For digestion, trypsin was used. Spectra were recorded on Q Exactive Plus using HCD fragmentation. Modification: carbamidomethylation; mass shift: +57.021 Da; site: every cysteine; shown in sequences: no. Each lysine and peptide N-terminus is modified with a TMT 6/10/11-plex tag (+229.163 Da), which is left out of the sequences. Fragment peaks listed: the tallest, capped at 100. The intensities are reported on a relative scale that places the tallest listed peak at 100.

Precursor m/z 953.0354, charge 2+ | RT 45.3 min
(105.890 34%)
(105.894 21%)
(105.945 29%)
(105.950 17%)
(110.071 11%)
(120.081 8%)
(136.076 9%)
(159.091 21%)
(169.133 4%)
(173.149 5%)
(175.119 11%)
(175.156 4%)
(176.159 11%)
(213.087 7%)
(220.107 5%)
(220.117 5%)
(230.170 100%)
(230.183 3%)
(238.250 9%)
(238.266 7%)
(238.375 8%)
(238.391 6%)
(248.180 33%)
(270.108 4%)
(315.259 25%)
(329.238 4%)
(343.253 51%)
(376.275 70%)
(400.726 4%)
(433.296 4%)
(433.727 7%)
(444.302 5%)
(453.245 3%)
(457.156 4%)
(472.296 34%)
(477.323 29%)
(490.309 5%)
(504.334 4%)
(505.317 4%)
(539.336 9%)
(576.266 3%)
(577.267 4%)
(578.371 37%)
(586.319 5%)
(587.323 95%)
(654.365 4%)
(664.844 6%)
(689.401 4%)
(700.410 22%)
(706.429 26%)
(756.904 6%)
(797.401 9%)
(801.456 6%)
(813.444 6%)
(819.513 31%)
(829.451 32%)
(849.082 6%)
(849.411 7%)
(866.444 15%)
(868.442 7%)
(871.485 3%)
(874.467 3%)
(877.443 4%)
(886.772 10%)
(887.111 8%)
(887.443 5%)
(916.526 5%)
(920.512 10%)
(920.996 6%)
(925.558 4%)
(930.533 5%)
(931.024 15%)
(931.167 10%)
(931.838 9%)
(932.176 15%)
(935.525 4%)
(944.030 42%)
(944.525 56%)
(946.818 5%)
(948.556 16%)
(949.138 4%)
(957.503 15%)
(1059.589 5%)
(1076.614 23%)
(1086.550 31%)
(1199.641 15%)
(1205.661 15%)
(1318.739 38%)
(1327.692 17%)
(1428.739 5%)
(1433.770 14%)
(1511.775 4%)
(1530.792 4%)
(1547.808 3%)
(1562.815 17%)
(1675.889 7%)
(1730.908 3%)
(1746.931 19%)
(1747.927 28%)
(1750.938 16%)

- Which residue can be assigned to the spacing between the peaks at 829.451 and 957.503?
  The spacing of 128.052 matches glutamine (Q), whose residue mass is 128.059.

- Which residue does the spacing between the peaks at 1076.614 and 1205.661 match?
  The separation is 129.047, consistent with glutamate (E) at residue mass 129.043.

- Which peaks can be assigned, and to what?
  y1 at 376.275, y2 at 477.323, y3 at 578.371, y4 at 706.429, y5 at 819.513, y6 at 948.556, y7 at 1076.614, y8 at 1205.661, y9 at 1318.739, y10 at 1433.770, y11 at 1562.815, b1 at 343.253, b2 at 472.296, b3 at 587.323, b4 at 700.410, b5 at 829.451, b6 at 957.503, b7 at 1086.550, b8 at 1199.641, b9 at 1327.692, b10 at 1428.739, y4-NH3 at 689.401, y7-NH3 at 1059.589, b11-H2O at 1511.775, a1 at 315.259, a2 at 444.302, a5 at 801.456, precursor-H2O++ at 944.030, precursor-NH3++ at 944.525, tag ion at 230.170

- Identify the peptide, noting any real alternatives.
  1. IEDLEQELQTTK, probability 0.99

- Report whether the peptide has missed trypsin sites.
  No missed sites.

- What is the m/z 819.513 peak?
  The peak at m/z 819.513 is the ion y5, which here means the last 5 residues (LQTTK), charge 1+.